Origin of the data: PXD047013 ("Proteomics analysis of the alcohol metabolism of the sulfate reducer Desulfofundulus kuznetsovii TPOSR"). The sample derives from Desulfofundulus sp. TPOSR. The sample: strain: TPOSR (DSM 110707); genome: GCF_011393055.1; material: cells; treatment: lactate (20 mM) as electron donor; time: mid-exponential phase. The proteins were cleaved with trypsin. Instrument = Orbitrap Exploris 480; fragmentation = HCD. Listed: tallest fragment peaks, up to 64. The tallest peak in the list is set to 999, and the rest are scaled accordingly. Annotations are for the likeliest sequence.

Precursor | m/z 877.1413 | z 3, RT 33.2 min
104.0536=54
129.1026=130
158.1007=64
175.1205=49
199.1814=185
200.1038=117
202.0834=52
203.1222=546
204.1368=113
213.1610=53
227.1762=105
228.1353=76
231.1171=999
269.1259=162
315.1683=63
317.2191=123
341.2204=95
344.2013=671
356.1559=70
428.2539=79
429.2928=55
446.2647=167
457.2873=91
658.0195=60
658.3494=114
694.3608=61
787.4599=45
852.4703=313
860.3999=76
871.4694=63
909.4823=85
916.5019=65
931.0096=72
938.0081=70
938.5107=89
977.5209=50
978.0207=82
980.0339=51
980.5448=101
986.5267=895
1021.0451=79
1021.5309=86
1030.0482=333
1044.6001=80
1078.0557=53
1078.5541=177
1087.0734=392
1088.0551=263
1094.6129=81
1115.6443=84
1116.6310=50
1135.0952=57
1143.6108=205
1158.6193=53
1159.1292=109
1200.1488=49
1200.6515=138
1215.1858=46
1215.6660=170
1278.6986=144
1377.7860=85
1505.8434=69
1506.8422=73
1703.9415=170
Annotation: {"204.1368": "y2 +GK", "317.2191": "y3 +L", "446.2647": "y4 +E", "787.4599": "y7 +ELV", "916.5019": "y8 +E", "1044.6001": "y9 +K", "1115.6443": "y10 +A", "1278.6986": "y11 +Y", "1377.7860": "y12 +V", "1505.8434": "y14 +GA", "1703.9415": "y16 +PT", "852.4703": "y16^2+", "909.4823": "y17^2+ +N", "938.0081": "y18^2+ +G", "986.5267": "y19^2+ +P", "1030.0482": "y20^2+ +S", "1087.0734": "y21^2+ +N", "1143.6108": "y22^2+ +L", "1200.1488": "y23^2+ +I", "231.1171": "b2 +MV", "344.2013": "b3 +I", "457.2873": "b4 +L", "129.1026": "y1-H2O", "428.2539": "y4-H2O", "977.5209": "y19-H2O^2+", "978.0207": "y19-NH3^2+", "1021.0451": "y20-H2O^2+", "1021.5309": "y20-NH3^2+", "1078.0557": "y21-H2O^2+", "1078.5541": "y21-NH3^2+", "1135.0952": "y22-NH3^2+", "203.1222": "a2", "429.2928": "a4", "871.4694": "p-NH3^3+", "199.1814": "int(IL-CO)", "202.0834": "int(NS)", "213.1610": "int(VI)", "227.1762": "int(IL)", "228.1353": "int(LN)", "269.1259": "int(PGN)", "315.1683": "int(LNS)", "341.2204": "int(ILN)", "356.1559": "int(NSPG)", "104.0536": "immonium M", "938.5107": "y18^2+ M+1", "1506.8422": "y14 M+1"}
Candidate peptides:
1. MVILNSPGNPTGAVYAKEELVELGK | confident, 99%
Modifications: none
Calculated monoisotopic mass: 2628.3833 Da
Backbone bonds with an ion: 18 of 24
From protein: Aminotransferase (SAMN02745219_00479, A0A1M6BQT0)